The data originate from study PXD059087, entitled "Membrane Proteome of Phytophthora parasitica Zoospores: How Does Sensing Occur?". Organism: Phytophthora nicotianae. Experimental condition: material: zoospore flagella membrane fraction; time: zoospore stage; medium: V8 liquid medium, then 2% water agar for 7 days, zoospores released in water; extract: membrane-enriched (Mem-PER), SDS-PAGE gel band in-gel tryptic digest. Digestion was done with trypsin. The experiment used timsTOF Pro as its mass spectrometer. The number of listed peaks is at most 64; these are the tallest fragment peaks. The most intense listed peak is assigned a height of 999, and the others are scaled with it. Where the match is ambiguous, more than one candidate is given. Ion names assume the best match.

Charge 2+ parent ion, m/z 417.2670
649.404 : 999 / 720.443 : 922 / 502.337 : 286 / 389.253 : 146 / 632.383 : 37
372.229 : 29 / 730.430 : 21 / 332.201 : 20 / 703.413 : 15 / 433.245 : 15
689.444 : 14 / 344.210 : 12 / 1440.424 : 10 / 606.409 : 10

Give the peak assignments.
- b3, 332.201
- y3-NH3, 372.229
- y3, 389.253
- int. AFIT, 433.245
- y4, 502.337
- y5-NH3, 632.383
- y5, 649.404
- y6-NH3, 703.413
- y6, 720.443

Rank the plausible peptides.
IAFITLR
Estimated confidence: 99%
Not ruled out: none close

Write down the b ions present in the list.
b3.

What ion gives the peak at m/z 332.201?
What appears at m/z 332.201 is b3, namely the first 3 residues (IAF), charge 1+.

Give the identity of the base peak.
Peak m/z 649.404 -> y5: the last 5 residues (FITLR), charge 1+.